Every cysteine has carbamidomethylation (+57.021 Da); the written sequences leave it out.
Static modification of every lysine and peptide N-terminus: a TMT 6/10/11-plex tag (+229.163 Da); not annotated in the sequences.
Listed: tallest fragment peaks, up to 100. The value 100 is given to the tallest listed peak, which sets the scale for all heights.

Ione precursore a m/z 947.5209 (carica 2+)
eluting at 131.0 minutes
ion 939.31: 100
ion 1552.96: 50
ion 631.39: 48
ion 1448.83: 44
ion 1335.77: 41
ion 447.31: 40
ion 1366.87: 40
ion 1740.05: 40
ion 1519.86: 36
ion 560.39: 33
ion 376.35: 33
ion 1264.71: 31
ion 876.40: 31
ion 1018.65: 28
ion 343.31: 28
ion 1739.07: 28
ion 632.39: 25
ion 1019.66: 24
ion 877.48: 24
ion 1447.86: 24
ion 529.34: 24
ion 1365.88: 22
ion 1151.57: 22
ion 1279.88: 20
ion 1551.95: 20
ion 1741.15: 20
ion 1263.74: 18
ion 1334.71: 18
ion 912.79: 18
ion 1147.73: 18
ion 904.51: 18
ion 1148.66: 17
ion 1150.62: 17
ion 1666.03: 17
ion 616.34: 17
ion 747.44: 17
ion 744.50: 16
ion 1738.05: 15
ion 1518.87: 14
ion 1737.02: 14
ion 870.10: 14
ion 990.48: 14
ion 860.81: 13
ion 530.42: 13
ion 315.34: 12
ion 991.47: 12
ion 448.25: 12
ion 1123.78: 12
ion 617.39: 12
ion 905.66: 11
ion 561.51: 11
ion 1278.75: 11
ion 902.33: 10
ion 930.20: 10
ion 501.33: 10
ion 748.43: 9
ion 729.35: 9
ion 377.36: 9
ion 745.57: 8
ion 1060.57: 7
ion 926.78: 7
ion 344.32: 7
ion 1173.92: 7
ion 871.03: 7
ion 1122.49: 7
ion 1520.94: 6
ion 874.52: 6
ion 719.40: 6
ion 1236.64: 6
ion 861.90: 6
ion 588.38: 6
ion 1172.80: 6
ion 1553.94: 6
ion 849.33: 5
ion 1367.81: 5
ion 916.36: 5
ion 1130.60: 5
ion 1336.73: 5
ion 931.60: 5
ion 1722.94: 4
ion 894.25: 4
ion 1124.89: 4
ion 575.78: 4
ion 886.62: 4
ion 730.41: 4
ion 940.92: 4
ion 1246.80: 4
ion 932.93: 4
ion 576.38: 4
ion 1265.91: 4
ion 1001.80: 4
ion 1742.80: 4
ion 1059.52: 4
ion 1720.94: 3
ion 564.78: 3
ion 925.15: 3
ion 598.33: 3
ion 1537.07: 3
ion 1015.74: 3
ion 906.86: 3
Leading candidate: LWSMENCIALAK
Match confidence: 0.99
Other candidates: -
PTMs: only the fixed ones
Chemical formula: C79[13C]8H142N18[15N]2O22S2
Error: +0.8 ppm
Matched intensity: 44%
Cleavages seen: 11 of 11
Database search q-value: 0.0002
Taxon: Paratrimastix pyriformis
Observed mass: 1893.027 Da
Stretches of unproven order: none
Ions assigned: {"a1": 315.34, "b1": 343.31, "y1": 376.35, "y1 isotope": 377.36, "y2": 447.31, "y2 isotope": 448.25, "a2": 501.33, "b2": 529.34, "y3": 560.39, "y3 isotope": 561.51, "a3": 588.38, "b3-H2O": 598.33, "b3": 616.34, "y4": 631.39, "y4 isotope": 632.39, "a4": 719.40, "b4-H2O": 729.35, "b4-H2O isotope": 730.41, "y5": 744.50, "y5 isotope": 745.57, "b4": 747.44, "b4 isotope": 748.43, "b5": 876.40, "y6-H2O": 886.62, "y6": 904.51, "y6 isotope": 905.66, "b6": 990.48, "y7": 1018.65, "a7": 1122.49, "y8-NH3": 1130.60, "y8": 1147.73, "b7": 1150.62, "b8-NH3": 1246.80, "b8": 1263.74, "y9": 1278.75, "b9": 1334.71, "y10": 1365.88, "b10": 1447.86, "b11": 1518.87, "y11": 1551.95}

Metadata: The biological source of the sample is Paratrimastix pyriformis. Sample details: material: cells; tmt channels: differential centrifugation subcellular fractions (LOPIT). Peptides were produced with trypsin as the protease. These are CID spectra acquired on Orbitrap Fusion. Low-resolution MS/MS; allow 0.5 m/z on fragment masses.